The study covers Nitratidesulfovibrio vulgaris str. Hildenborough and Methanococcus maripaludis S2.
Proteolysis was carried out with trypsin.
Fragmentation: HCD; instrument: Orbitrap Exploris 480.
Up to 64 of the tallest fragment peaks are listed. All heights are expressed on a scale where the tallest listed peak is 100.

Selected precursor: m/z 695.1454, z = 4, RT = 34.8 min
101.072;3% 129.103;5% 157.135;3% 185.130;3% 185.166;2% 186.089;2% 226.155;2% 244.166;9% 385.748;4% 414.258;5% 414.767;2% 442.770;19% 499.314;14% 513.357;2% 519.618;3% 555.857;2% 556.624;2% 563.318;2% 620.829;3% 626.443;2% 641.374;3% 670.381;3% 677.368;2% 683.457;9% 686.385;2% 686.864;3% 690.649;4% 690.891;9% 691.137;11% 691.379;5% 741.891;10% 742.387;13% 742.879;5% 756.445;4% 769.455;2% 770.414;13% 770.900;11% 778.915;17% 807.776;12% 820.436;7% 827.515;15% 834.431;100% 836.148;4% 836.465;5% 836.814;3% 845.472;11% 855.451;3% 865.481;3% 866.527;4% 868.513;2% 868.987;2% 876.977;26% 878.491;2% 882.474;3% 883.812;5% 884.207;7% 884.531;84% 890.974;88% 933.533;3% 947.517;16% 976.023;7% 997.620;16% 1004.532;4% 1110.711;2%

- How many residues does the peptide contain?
  25 residues long.

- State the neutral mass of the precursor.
  Result 2776.552 Da; calc: (m/z − 1.00728) × 4.

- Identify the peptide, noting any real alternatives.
  AILRWEAERDLEGQLLGGSGLRIPK
Estimated probability: 0.99

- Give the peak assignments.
  - 244.166: y2
- 513.357: y4
- 626.443: y5
- 683.457: y6
- 385.748: y7^2
- 827.515: y8
- 414.258: y8^2
- 884.531: y9
- 442.770: y9^2
- 997.620: y10
- 499.314: y10^2
- 1110.711: y11
- 555.857: y11^2
- 769.455: y15^2
- 670.381: y19^3
- 185.130: b2
- 563.318: b9^2
- 620.829: b10^2
- 677.368: b11^2
- 741.891: b12^2
- 770.414: b13^2
- 834.431: b14^2
- 556.624: b14^3
- 890.974: b15^2
- 947.517: b16^2
- 976.023: b17^2
- 1004.532: b18^2
- 807.776: b22^3
- 845.472: b23^3
- 129.103: y1-H2O
- 226.155: y2-H2O
- 866.527: y9-H2O
- 882.474: b15-NH3^2
- 157.135: a2
- 690.649: parent-H2O^4
- 690.891: parent-NH3^4
- 186.089: internal-GQ
- 101.072: imm. Q
- 691.137: parent-NH3^4 M+1
- 742.387: b12^2 M+1